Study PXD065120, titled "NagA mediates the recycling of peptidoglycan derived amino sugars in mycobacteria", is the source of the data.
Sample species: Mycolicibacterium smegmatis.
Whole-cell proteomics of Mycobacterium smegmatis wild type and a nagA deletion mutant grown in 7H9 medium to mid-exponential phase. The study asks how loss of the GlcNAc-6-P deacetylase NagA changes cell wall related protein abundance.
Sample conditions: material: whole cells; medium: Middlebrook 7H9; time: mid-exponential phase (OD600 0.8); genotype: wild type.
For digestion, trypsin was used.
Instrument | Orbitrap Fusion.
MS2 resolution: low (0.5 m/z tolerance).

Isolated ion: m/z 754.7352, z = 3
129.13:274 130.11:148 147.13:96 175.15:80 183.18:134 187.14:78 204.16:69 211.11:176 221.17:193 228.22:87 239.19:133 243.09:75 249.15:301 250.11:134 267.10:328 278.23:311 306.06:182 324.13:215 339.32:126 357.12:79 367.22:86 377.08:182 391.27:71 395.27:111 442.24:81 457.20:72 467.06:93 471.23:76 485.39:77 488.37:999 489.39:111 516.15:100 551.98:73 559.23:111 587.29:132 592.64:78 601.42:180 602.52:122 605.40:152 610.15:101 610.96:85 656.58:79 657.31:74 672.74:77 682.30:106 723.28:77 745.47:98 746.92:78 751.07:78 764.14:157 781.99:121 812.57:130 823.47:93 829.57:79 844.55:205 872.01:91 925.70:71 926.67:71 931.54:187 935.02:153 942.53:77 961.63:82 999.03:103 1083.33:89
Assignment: EHGAPIKNIENQSSGVIPIMK
Probability correct: 0.99
PTMs: none | Molecular formula: C98H164N28O31S | Explained intensity: 50% | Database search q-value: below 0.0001 | Source protein: Ribonucleoside-diphosphate reductase subunit alpha 1 (nrdE1, P0CG99) | Precursor neutral mass: 2261.184 Da
Fragment annotation: 129.13 -> y1-H2O | 147.13 -> y1 | 239.19 -> a2 | 249.15 -> b2-H2O | 267.10 -> b2 | 278.23 -> y2 | 324.13 -> b3 | 367.22 -> b7++ or a4 | 391.27 -> y3 | 395.27 -> b4 | 471.23 -> y4-NH3 | 488.37 -> y4 | 489.39 -> y4 isotope | 587.29 -> y11++ or b6-H2O | 601.42 -> y5 | 605.40 -> b6 | 781.99 -> b15++ | 844.55 -> y8 | 925.70 -> y17-H2O++ | 931.54 -> y9 | 942.53 -> b9-H2O | 999.03 -> y19++